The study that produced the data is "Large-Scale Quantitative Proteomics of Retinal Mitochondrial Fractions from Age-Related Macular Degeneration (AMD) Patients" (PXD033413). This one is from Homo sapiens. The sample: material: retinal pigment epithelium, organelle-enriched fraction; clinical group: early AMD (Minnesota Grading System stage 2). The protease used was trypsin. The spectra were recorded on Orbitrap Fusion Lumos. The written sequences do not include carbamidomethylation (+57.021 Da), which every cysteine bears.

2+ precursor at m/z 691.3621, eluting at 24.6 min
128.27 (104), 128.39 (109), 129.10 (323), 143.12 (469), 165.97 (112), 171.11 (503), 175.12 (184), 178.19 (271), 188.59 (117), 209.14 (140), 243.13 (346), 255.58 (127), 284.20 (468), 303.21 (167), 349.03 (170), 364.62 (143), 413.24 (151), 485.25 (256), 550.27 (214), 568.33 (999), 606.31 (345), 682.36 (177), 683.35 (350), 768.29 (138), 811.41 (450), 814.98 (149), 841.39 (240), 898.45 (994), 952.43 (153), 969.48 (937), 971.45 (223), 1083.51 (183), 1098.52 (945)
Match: GLLEASQDGAHRK
Est. probability: 99%
PTMs: none; Formula: C57H96N20O20; Calculated mass: 1380.7110 Da; Matched intensity: 74%; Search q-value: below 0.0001; Protein: Protein-cysteine N-palmitoyltransferase HHAT-like protein (HHATL, Q9HCP6); Protein positions: 29-41; Taxon: Homo sapiens; Order not fixed by the main ion series: G1-L2, G9-H11, R12-K13
Fragment assignments: y1-H2O at 129.10, a2 at 143.12, b2 at 171.11, internal LE at 243.13, b3 at 284.20, y2 at 303.21, b4 at 413.24, y9 2+ at 485.25, y5 at 568.33, y11 2+ at 606.31, precursor-H2O 2+ at 682.36, y6 at 683.35, y7 at 811.41, y8 at 898.45, y9 at 969.48, y10 at 1098.52